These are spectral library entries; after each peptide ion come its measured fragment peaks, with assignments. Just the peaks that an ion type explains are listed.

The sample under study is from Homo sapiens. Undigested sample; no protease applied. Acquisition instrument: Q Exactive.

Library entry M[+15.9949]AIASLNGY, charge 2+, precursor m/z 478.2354
136.076 87 immonium Y
182.081 76 y1+
191.085 37 a2+
219.080 46 b2+
239.103 49 y2+
254.150 11 internal IAS-H2O
268.166 16 b3-CH4SO+
272.162 9 internal IAS
304.169 13 a3+
332.164 100 b3+
335.136 11 y3-H2O+
336.118 15 y3-NH3+
339.203 9 b4-CH4SO+
403.200 37 b4+
426.237 10 b5-CH4SO+
472.221 41 b5-H2O+
490.232 37 b5+
535.253 8 y5-H2O+
585.309 11 b6-H2O+
606.288 23 y6-H2O+
719.372 9 y7-H2O+
Confidence: 99%

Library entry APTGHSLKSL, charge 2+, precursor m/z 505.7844
132.102 14 y1+
141.102 25 a2+
169.097 18 b2+
201.123 7 y2-H2O+
219.134 36 y2+
347.229 12 y3+
371.215 8 y7++
421.740 8 y8++
440.240 15 b9++
496.776 19 p-H2O++
547.346 11 y5+
551.254 8 b6+
636.350 11 a7+
646.335 20 b7-H2O+
664.342 28 b7+
684.397 7 y6+
741.426 17 y7+
792.436 37 b8+
824.462 16 y8-H2O+
842.472 54 y8+
921.517 27 y9-H2O+
939.517 100 y9+
Confidence: 99%

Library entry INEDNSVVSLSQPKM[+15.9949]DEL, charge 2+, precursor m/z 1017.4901
226.155 6 internal PK
228.134 9 b2+
244.092 5 internal NE
357.178 4 b3+
359.118 2 internal NED
392.113 2 internal M[+15.9949]DE
472.207 4 b4+
473.162 5 internal NEDN
488.216 3 internal PKM[+15.9949]D
523.203 3 y4+
569.218 2 b5-NH3+
617.261 9 internal PKM[+15.9949]DE
655.267 3 b6-H2O+
656.253 5 b6-NH3+
673.278 4 b6+
684.358 19 y6-CH4SO+
730.344 8 y6-H2O+
748.354 100 y6+
754.337 6 b7-H2O+
755.320 6 b7-NH3+
772.347 8 b7+
854.386 11 b8-NH3+
858.400 3 y7-H2O+
859.385 12 y7-NH3+
871.411 3 b8+
876.406 4 y7+
899.444 5 y8-CH4SO+
940.441 4 b9-H2O+
963.439 36 y8+
1012.527 3 y9-CH4SO+
1076.535 12 y9+
1099.558 23 y10-CH4SO+
1163.566 65 y10+
1198.630 15 y11-CH4SO+
1262.629 28 y11+
1344.673 4 y12-NH3+
1361.698 16 y12+
1448.716 6 y13+
1562.748 4 y14+
1677.802 6 y15+
Confidence: 99%